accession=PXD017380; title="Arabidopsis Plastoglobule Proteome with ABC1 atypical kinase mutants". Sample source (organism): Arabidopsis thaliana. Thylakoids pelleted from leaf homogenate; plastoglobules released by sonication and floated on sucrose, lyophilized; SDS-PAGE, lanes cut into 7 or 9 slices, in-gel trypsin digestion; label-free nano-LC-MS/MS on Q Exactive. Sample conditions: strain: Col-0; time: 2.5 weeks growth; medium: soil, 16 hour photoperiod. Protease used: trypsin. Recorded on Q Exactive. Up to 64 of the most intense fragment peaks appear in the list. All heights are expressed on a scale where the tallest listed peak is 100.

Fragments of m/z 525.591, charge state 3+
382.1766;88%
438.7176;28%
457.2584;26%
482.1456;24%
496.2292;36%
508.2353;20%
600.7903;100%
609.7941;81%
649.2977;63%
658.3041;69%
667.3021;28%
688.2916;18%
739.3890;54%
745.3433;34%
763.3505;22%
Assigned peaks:
ion	m/z
y6	763.3505
y6++	382.1766
y7++	438.7176
y8++	496.2292
y11++	609.7941
y12++	667.3021
y6-H2O	745.3433
y11-H2O++	600.7903
y12-H2O++	658.3041
Call: GALDGGLDIPHSDKR with an aluminium ion in place of three protons (+23.958 Da); the site is not settled
P(correct): 0.40
Precursor neutral mass: 1573.751 Da